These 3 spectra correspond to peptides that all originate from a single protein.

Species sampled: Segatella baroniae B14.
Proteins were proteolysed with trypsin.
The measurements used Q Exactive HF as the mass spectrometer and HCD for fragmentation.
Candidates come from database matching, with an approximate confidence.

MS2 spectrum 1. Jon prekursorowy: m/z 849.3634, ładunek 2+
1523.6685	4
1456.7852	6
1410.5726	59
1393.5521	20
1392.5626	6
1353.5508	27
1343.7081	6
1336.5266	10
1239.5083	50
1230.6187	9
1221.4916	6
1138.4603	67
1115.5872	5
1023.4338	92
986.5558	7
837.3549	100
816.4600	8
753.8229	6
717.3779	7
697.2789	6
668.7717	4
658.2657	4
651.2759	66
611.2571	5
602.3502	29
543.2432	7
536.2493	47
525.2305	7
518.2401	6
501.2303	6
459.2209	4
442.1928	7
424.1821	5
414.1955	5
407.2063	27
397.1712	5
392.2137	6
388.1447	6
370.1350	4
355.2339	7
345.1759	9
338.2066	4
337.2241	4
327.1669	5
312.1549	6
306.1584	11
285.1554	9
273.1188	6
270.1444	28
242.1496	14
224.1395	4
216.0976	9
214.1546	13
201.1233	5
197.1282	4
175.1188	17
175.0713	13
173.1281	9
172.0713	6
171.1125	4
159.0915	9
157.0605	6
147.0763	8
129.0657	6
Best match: SSLGNTDWWDETMR (confident)
Ion assignments:
a2 147.0763
b2-H2O 157.0605
W immonium 159.0915
internal LG 171.1125
internal GN 172.0713
internal SL-CO 173.1281
b2 175.0713
y1 175.1188
internal SL 201.1233
internal NT 216.0976
b3-H2O 270.1444
internal GNT 273.1188
internal LGN 285.1554
y2 306.1584
b4-H2O 327.1669
b4 345.1759
internal GNTD 388.1447
y3 407.2063
b5-NH3 442.1928
b5 459.2209
y4-H2O 518.2401
y4 536.2493
b6-NH3 543.2432
y9-H2O++ 611.2571
y5 651.2759
b7-NH3 658.2657
y10-NH3++ 668.7717
y11-NH3++ 697.2789
y12-NH3++ 753.8229
y6 837.3549
y7 1023.4338
y8 1138.4603
y9-H2O 1221.4916
y9 1239.5083
y10-NH3 1336.5266
y10 1353.5508
b12 1392.5626
y11-NH3 1393.5521
y11 1410.5726
y12 1523.6685
Looks chimeric with: QIILDEGIVDPISGTK (2+), giving b2 242.1496, b3 355.2339, y4 392.2137, y6 602.3502, y7 717.3779, y10 986.5558, y11 1115.5872, y12 1230.6187, y13 1343.7081, y14 1456.7852

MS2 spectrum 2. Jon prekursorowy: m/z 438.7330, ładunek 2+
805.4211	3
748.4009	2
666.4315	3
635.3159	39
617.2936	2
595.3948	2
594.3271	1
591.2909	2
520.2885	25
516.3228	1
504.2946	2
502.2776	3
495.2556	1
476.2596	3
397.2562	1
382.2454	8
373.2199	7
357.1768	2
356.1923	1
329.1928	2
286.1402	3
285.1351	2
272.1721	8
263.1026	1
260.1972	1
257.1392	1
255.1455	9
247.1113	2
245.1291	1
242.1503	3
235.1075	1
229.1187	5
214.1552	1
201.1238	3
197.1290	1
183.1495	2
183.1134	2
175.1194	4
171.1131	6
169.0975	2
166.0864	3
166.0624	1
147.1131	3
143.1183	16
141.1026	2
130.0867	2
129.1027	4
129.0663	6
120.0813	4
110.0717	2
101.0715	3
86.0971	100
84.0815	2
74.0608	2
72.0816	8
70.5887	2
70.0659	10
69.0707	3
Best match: AGIDFTPR (confident)
Ion assignments:
P immonium 70.0659
T immonium 74.0608
L/I immonium 86.0971
a2 101.0715
F immonium 120.0813
b2 129.0663
internal GI-CO 143.1183
internal GI 171.1131
y1 175.1194
internal ID-CO 201.1238
a3 214.1552
internal ID 229.1187
internal DF-CO 235.1075
b3 242.1503
y2-NH3 255.1455
internal DF 263.1026
y2 272.1721
internal GID 286.1402
y3-NH3 356.1923
b4 357.1768
y3 373.2199
y4-H2O 502.2776
y4 520.2885
y5 635.3159
y6 748.4009
y7 805.4211

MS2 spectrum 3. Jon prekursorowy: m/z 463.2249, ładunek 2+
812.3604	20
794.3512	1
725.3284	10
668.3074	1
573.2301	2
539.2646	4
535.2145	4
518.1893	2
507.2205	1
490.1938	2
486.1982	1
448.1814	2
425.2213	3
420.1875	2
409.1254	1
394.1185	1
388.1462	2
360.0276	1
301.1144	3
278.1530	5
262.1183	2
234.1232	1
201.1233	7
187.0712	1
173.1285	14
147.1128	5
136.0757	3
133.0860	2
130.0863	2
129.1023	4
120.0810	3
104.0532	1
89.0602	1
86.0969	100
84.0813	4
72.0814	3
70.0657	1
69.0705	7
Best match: ISGENFMK (confident)
Ion assignments:
K-NH3 immonium 84.0813
L/I immonium 86.0969
M immonium 104.0532
F immonium 120.0810
y1-H2O 129.1023
y1-NH3 130.0863
y1 147.1128
a2 173.1285
internal GE 187.0712
b2 201.1233
internal NF-CO 234.1232
internal NF 262.1183
y2 278.1530
internal GEN 301.1144
internal SGEN 388.1462
y3 425.2213
internal GENF 448.1814
y4 539.2646
y5 668.3074
y6 725.3284
y7-H2O 794.3512
y7 812.3604

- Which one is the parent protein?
  TonB-dependent receptor (PBR_0283, D8DV04).

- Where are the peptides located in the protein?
  SSLGNTDWWDETMR (282-295), AGIDFTPR (353-360), ISGENFMK (600-607).

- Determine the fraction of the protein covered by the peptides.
  3%, that is 30 of 1168 residues.